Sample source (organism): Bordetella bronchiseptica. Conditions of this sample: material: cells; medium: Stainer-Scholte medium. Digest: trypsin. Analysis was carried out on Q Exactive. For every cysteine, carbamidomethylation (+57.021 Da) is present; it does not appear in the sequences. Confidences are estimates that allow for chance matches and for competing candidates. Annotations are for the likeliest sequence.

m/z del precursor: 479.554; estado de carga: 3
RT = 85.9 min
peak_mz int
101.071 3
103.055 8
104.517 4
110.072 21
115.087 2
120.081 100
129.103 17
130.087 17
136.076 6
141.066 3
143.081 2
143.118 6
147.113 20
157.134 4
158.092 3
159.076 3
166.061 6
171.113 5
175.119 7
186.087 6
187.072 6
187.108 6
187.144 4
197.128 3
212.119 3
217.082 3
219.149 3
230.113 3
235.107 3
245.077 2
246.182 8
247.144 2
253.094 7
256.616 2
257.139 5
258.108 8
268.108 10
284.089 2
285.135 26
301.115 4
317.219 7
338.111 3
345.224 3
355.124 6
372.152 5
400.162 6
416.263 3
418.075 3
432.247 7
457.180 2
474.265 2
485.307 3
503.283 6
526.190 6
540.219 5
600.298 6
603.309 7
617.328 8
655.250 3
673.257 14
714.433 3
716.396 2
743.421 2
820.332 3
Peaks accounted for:
120.081 → imm. F
285.135 → b2
110.072 → imm. H
147.113 → y1
129.103 → y1-H2O
130.087 → y1-NH3
673.257 → b6
617.328 → y6
258.108 → ADA internal
246.182 → y2
432.247 → y4
253.094 → HD internal
317.219 → y3
503.283 → y5
143.118 → AV-CO internal
186.087 → NA internal
187.072 → AD internal
400.162 → b3
600.298 → y6-NH3
540.219 → b5-H2O
257.139 → a2
171.113 → AV internal
372.152 → NADA internal
301.115 → NAD internal
158.092 → NA-CO internal
217.082 → TD internal
159.076 → GT internal
820.332 → b7
141.066 → GT-H2O internal
655.250 → b6-H2O
457.180 → b4
Rank 1: FHDGTDFNADAVK (99%)
Formula: C63H89N17O22
Theoretical neutral mass: 1435.6368 Da
Matched intensity: 72%
Bond coverage: 10 of 12
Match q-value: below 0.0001
From protein: Glutathione-binding protein GsiB (BB3712, A0A0H3LSG3)
Position in protein: 100-112
Taxon: Bordetella bronchiseptica
Observed mass: 1435.640 Da
Order not shown by the fragments: F1-H2, T5-D6